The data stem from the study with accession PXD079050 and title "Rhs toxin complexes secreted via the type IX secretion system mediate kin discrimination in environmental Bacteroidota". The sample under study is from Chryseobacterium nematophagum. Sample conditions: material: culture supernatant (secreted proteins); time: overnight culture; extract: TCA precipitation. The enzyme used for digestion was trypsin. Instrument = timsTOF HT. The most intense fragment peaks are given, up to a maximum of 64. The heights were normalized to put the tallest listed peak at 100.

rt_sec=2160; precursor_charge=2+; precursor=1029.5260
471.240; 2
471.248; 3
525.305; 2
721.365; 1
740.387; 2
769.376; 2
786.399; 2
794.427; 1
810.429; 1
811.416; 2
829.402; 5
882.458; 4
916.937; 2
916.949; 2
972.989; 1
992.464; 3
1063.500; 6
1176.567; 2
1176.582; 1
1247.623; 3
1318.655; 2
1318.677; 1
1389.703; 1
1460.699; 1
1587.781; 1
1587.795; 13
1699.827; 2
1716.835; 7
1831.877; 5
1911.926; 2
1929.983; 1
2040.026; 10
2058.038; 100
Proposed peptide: IIN[+0.9840]EPTAAALAYGMDKNHK (98%)
Cleavages seen: 12 of 18
Organism: Chryseobacterium nematophagum
Observed mass: 2057.037 Da
Order not shown by the fragments: P5-T6, G13-H18
Assignments: parent (2058.038), y15 (1587.795), y16 (1716.835), y9 (1063.500), y7 (829.402), y17 (1831.877), b9 (882.458), y11 (1247.623), y8 (992.464), b4 (471.248), PTAAAL internal (525.305), b18 (1911.926), b8 (811.416), y16-17 (1699.827), y12 (1318.655), b7 (740.387), y10 (1176.582), y13 (1389.703), y18^2 (972.989)